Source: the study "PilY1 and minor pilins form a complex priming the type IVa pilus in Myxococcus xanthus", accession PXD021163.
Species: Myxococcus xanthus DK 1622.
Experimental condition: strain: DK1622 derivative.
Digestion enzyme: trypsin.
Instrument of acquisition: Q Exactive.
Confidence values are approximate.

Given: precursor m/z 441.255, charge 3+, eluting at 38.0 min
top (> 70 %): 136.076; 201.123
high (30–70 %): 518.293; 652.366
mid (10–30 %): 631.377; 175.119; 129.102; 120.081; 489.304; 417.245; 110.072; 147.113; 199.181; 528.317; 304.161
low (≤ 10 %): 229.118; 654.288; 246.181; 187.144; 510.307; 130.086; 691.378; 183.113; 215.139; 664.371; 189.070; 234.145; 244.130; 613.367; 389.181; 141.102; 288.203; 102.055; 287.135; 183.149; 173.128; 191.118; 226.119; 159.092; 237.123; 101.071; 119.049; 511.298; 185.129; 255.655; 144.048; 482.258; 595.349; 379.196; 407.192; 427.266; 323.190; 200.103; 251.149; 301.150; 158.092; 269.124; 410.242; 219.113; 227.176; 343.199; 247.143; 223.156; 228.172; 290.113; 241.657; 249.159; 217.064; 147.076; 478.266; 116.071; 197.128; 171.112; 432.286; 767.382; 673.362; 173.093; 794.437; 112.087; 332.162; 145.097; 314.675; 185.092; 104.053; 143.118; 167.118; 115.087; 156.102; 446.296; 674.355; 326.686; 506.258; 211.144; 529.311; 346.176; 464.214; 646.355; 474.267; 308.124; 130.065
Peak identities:
m/z 101.071: imm(Q)
m/z 102.055: imm(E)
m/z 112.087: imm(R-NH3)
m/z 136.076: imm(Y)
m/z 141.102: b3-H2O++
m/z 158.092: y1-NH3
m/z 175.119: y1
m/z 211.144: b2-NH3
m/z 228.172: b2
m/z 255.655: b5-H2O++
m/z 287.135: y2-NH3
m/z 301.150: int(AQT)
m/z 304.161: y2
m/z 410.242: b4-NH3
m/z 417.245: y3
m/z 427.266: b4
m/z 464.214: int(AQTY)
m/z 506.258: int(QTYL)
m/z 510.307: b5-H2O
m/z 518.293: y4
m/z 528.317: b5
m/z 613.367: y5-H2O
m/z 631.377: y5
m/z 673.362: b6-H2O
m/z 674.355: b6-NH3
m/z 691.378: b6
m/z 794.437: y6
Likeliest peptide: KVAQTYLTLER
Match probability: 0.99
Modifications: none
Elemental formula: C59H100N16O18
Cleavages seen: 8 of 10
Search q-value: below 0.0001
Source protein: DUF2760 domain-containing protein (MXAN_5321, Q1D1K2)
Protein's organism: Myxococcus xanthus